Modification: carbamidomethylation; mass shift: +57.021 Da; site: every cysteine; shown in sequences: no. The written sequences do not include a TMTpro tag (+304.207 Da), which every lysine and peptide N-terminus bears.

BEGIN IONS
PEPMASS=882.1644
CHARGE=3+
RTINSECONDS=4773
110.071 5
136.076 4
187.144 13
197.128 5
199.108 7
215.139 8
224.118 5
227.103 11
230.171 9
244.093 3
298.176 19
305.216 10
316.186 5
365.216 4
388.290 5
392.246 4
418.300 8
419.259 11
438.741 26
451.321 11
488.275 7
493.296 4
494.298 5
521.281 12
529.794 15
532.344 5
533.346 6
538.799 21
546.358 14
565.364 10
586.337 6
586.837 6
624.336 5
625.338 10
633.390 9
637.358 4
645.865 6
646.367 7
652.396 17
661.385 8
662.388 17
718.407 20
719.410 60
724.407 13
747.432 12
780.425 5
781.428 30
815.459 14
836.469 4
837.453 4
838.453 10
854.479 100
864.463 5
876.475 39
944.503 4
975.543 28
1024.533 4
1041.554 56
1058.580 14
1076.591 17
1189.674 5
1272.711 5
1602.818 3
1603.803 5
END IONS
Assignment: LQSNEVTLTLTVPEYSNK (confidence 0.99)
Molecular formula: C105[13C]14H196N24[15N]4O38 | Calculated monoisotopic mass: 2643.4616 Da | Matched intensity: 44% | Bonds covered: 14 of 17 | Source protein: Nuclear factor of activated T-cells, cytoplasmic 4 (NFATC4, Q14934) | Protein positions: 639-656 | Organism: Homo sapiens | Order not shown by the fragments: T9-V12
Ions assigned: 1041.554 [y6], 876.475 [b5], 975.543 [b6], 298.176 [internal-TVP], 652.396 [y3], 1076.591 [b7], 815.459 [y4], 1058.580 [b7-H2O], 546.358 [b2], 187.144 [internal-TL-CO], 521.281 [y6^2+], 747.432 [b4], 451.321 [y1], 227.103 [internal-PE], 565.364 [y2], 305.216 [tag ion], 633.390 [b3], 215.139 [internal-TL], 418.300 [b1], 199.108 [internal-PE-CO], 1189.674 [b8], 316.186 [internal-TLT], 197.128 [internal-VP], 1272.711 [b9-H2O], 1024.533 [y6-NH3], 944.503 [y5], 136.076 [imm Y], 244.093 [internal-NE]

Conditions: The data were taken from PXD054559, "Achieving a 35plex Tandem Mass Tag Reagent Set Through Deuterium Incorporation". organism=Homo sapiens. Sample conditions: material: cells. The protein sample was treated with trypsin for digestion. The data were collected using HCD fragmentation.